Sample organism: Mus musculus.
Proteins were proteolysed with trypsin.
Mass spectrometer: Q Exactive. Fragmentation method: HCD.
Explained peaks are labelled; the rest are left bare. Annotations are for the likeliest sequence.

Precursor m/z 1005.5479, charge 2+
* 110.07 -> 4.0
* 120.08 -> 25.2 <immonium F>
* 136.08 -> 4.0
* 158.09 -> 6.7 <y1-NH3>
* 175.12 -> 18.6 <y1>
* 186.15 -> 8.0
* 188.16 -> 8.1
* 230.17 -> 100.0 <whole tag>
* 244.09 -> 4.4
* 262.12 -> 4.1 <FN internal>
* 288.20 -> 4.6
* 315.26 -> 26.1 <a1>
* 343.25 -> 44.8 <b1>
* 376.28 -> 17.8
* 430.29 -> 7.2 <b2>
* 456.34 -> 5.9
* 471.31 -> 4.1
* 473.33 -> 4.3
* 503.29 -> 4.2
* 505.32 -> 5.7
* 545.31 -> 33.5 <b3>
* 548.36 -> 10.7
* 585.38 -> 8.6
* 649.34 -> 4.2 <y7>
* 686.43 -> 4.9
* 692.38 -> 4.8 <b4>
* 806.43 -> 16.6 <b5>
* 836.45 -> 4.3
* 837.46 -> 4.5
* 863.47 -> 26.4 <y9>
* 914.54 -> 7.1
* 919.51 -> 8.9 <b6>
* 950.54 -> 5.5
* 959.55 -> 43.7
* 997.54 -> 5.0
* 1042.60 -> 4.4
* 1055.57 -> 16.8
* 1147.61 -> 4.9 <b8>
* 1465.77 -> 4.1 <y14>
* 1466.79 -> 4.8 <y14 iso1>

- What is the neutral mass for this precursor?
  The expression (m/z − 1.00728) × 2 evaluates to 2009.081 Da.

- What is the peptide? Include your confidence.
  (+229.16)-LSDFNIIDTLGVGGFGR (99%)

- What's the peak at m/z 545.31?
  Peak at m/z 545.31, assigned b3: the first 3 residues (LSD), charge 1+.

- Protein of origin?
  cGMP-dependent protein kinase 1 (Prkg1, P0C605), residues 357 to 373.

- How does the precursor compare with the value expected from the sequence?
  Since the calculated m/z is 1005.5465, the error works out to +1.4 ppm.

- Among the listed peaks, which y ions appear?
  y1, y7, y9 and y14.